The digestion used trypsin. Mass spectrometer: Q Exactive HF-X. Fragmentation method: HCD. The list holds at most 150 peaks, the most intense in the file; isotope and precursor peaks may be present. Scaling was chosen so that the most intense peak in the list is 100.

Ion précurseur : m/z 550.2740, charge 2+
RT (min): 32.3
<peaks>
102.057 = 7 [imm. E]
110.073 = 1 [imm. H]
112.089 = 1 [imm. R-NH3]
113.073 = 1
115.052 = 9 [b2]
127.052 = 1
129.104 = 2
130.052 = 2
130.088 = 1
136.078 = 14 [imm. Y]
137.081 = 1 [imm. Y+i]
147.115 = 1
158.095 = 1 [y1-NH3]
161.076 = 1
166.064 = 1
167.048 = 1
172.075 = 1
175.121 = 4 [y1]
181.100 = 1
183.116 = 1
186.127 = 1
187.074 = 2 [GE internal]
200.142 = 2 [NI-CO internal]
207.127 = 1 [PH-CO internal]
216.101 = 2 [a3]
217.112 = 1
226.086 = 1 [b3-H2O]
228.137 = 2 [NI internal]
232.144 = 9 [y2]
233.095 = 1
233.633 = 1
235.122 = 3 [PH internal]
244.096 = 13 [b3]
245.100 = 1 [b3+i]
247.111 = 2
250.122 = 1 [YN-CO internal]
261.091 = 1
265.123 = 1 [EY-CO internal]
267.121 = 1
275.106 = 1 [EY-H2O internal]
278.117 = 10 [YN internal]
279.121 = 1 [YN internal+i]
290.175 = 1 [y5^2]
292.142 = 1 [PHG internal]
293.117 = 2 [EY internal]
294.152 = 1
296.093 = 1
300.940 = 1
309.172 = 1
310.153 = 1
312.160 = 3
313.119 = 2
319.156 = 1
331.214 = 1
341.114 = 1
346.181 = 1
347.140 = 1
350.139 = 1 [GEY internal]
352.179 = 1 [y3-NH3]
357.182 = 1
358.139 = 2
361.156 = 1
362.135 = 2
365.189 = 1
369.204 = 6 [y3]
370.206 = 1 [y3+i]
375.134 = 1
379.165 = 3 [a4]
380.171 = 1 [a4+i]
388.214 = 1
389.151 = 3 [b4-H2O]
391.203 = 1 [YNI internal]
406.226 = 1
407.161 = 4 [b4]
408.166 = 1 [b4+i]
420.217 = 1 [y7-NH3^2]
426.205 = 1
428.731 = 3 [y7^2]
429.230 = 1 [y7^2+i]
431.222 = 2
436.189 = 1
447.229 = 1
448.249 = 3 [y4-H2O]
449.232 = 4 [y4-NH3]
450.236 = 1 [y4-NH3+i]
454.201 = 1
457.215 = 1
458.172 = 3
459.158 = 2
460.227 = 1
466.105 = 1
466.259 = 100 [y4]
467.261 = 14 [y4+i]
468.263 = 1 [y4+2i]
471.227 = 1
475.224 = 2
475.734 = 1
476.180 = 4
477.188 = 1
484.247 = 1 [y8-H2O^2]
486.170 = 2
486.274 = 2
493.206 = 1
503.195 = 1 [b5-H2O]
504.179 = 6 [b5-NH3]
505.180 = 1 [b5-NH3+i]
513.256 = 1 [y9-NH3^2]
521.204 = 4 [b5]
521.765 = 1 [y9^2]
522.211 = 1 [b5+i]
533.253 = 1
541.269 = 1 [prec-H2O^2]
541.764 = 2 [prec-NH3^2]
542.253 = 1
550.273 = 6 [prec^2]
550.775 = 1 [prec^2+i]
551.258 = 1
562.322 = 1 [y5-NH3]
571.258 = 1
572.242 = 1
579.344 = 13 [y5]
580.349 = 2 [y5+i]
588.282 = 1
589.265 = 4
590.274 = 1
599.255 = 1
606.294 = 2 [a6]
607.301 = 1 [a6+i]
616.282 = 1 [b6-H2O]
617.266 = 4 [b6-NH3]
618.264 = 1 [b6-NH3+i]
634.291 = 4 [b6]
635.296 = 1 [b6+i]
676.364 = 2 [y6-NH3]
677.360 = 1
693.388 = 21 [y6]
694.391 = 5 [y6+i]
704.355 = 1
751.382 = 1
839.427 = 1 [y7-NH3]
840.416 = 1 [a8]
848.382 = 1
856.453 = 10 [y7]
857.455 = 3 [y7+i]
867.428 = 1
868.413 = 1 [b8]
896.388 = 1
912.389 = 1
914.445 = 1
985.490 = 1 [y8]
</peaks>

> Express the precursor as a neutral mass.
Computed: 1098.533 Da. Method: (m/z − 1.00728) × 2.

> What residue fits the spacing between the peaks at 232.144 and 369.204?
The difference is 137.060, which corresponds to histidine (H), residue mass 137.059.

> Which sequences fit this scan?
GGEYNIPHGR (prob. 99%)

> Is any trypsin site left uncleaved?
No site was missed.

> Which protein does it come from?
Aldehyde-alcohol dehydrogenase (CKN69_12380, A0A2R8A1J6, Carnobacterium divergens), residues 735 to 744 (not unique: other genes encoding it, 2).

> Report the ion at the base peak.
The peak at m/z 466.259 is y4: the last 4 residues (PHGR), charge 1+.

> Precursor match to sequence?
Calculated m/z 550.2676 implies an error of +11.6 ppm.